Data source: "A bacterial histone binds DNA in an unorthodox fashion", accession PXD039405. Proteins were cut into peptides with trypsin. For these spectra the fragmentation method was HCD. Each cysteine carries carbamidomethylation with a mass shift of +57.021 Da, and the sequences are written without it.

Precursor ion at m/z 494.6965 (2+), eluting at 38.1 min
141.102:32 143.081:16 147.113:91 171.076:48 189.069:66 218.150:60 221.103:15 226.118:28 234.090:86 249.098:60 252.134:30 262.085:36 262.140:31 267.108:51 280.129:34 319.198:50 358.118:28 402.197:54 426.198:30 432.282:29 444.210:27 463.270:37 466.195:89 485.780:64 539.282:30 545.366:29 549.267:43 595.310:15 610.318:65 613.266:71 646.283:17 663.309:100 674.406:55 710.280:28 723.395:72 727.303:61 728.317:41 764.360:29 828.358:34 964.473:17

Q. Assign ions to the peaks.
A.
* 147.113 = y1 +K
* 262.140 = y2 +D
* 466.195 = y4 +GM(+15.99)
* 613.266 = y5 +F
* 727.303 = y6 +N
* 828.358 = y7 +T
* 262.085 = b2 +CT
* 402.197 = y4-CH4SO
* 549.267 = y5-CH4SO
* 663.309 = y6-CH4SO
* 710.280 = y6-NH3
* 764.360 = y7-CH4SO
* 358.118 = b3-H2O
* 234.090 = a2

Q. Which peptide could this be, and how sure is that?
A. CTNFGM(+15.99)DK
Reliability: high
Other candidates: none close

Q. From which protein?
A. Propionyl-CoA carboxylase beta chain (AZI86_06340, A0A150WQF9, Bdellovibrio bacteriovorus), residues 67 to 74 (shared; other genes: 2).

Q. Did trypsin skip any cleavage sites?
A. None were missed.